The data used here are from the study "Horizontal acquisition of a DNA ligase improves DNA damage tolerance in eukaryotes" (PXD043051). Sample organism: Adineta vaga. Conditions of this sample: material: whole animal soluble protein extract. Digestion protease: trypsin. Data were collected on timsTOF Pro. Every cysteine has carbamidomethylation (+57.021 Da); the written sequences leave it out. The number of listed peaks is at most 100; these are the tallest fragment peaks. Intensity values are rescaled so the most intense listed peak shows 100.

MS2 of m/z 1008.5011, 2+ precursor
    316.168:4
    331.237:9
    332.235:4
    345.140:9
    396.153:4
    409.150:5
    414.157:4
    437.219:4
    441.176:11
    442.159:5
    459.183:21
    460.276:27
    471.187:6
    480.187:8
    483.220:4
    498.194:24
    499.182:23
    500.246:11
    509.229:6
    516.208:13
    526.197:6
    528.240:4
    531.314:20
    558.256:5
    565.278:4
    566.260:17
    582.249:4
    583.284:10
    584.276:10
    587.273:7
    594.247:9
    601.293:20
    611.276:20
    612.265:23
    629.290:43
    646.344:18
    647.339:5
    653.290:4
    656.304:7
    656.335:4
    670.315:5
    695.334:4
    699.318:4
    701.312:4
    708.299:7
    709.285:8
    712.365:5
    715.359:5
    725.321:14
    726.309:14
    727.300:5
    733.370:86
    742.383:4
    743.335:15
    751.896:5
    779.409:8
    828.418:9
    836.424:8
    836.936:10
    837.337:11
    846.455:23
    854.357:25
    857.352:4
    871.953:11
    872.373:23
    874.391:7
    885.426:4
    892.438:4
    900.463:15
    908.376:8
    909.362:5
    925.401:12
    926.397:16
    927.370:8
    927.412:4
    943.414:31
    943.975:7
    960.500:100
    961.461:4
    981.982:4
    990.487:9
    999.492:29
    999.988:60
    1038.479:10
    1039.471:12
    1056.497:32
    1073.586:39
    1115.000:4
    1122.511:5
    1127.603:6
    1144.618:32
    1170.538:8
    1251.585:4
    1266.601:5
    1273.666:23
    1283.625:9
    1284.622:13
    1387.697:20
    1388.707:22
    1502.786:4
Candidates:
1) ESGANGLNEAINLSDAEALK: very strong, 99%
Modifications: none | Calculated monoisotopic mass: 2014.9807 Da | Matched intensity: 77% | Bonds covered: 17 of 19 | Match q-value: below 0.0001 | Residues whose order the peaks leave open: A18-K20
Fragment ions:
960.50 y9
733.37 y7
999.99 precursor-17(2+)
629.29 b7
1073.59 y10
1144.62 y11
1056.50 b11
943.41 b10
999.49 precursor-18(2+)
460.28 y4
854.36 b9-18
498.19 b6-18
1273.67 y12
846.46 y8
499.18 b6-17
612.27 b7-17
872.37 b9
1388.71 y13 13C
459.18 b5
611.28 b7-18
531.31 y5
601.29 a7
1387.70 y13
646.34 y6
926.40 b10-17
900.46 y18(2+)
743.34 b8
726.31 b8-17
725.32 b8-18
516.21 b6
1284.62 b13 13C
1039.47 b11-17
925.40 b10-18
441.18 b5-18
871.95 y17(2+)
1038.48 b11-18
1283.63 b13
345.14 b4
331.24 y3
779.41 y15(2+)
836.42 y16(2+)
1170.54 b12
943.98 y19(2+)
1127.60 y11-17
442.16 b5-17
715.36 y7-18
1266.60 b13-17
742.38 y14-17(2+)